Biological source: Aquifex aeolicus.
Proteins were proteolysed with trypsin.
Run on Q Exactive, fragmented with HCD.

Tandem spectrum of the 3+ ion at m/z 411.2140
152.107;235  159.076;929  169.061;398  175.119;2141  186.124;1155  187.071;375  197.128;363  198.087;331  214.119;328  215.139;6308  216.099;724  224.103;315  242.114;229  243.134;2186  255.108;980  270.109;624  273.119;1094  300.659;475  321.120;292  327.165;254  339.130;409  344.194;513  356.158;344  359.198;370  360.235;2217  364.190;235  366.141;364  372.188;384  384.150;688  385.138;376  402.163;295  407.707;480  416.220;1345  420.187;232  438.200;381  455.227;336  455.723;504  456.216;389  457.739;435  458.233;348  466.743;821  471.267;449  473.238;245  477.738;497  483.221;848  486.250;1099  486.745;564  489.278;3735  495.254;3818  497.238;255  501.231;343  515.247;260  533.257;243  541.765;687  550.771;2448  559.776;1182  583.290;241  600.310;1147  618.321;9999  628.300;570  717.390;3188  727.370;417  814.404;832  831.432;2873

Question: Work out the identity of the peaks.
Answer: 175.12 is y1 | 360.24 is y3 | 489.28 is y4 | 618.32 is y5 | 717.39 is y6 | 359.20 is y6(2+) | 831.43 is y7 | 416.22 is y7(2+) | 466.74 is y8(2+) | 495.25 is y9(2+) | 559.78 is y10(2+) | 243.13 is b2 | 515.25 is b5 | 471.27 is y4-H2O | 600.31 is y5-H2O | 300.66 is y5-H2O(2+) | 814.40 is y7-NH3 | 407.71 is y7-NH3(2+) | 457.74 is y8-H2O(2+) | 458.23 is y8-NH3(2+) | 486.25 is y9-H2O(2+) | 486.75 is y9-NH3(2+) | 550.77 is y10-H2O(2+) | 497.24 is b5-H2O | 215.14 is a2 | 159.08 is internal-GT | 169.06 is internal-EG-H2O | 186.12 is internal-GK | 187.07 is internal-EG | 198.09 is internal-TN-H2O | 214.12 is internal-NV | 216.10 is internal-TN | 255.11 is internal-GTN-H2O | 273.12 is internal-GTN | 372.19 is internal-GTNV | 402.16 is internal-EGTN

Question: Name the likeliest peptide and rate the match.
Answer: LEGTNVEEGKR, 0.99

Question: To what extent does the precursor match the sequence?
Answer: Referenced to the computed m/z of 411.2141, the error is -0.2 ppm.

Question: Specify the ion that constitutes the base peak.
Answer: The peak at m/z 618.321 belongs to y5, i.e. the last 5 residues (EEGKR), charge 1+.

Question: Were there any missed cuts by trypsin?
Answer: Uncut after K10; total 1.